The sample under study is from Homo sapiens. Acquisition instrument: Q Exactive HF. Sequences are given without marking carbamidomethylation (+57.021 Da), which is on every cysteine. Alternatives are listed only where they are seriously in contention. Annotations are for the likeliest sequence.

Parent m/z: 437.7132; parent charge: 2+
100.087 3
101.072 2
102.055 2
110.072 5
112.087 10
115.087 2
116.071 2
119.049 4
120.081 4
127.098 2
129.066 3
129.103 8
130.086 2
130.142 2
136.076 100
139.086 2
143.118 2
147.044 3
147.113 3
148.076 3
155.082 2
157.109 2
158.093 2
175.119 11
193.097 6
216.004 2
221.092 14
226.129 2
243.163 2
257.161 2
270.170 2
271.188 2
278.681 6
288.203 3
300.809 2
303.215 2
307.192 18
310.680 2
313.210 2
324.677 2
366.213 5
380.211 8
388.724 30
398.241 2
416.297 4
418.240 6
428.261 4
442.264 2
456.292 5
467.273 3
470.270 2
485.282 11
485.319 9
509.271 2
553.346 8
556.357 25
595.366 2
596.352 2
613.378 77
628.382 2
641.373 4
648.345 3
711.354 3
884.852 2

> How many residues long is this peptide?
Peptide length = 7 residues.

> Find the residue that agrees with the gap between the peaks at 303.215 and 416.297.
The gap comes to 113.082. The residue that fits is leucine or isoleucine (L/I), residue mass 113.084.

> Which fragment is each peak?
147.113 is y1 +K; 303.215 is y2 +R; 416.297 is y3 +L; 711.354 is y6 +GAS(+79.97); 221.092 is b2 +YG; 129.103 is y1-H2O; 130.086 is y1-NH3; 485.319 is y4-H3PO4; 243.163 is y4-H3PO4++; 556.357 is y5-H3PO4; 278.681 is y5-H3PO4++; 613.378 is y6-H3PO4; 307.192 is y6-H3PO4++; 193.097 is a2; 388.724 is precursor-H3PO4++; 101.072 is internal GA-CO; 129.066 is internal GA; 112.087 is immonium R-NH3; 136.076 is immonium Y

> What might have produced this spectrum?
YGAS(+79.97)LRK, 99%

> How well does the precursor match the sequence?
The error is +1.0 ppm, given a calculated m/z of 437.7128.

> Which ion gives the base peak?
mz=136.076; ion=immonium Y; description=the immonium ion of tyrosine

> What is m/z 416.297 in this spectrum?
For m/z 416.297, the assignment is y3: the last 3 residues (LRK), charge 1+.

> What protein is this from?
Large ribosomal subunit protein eL43 (RPL37A, P61513), residues 18 to 24.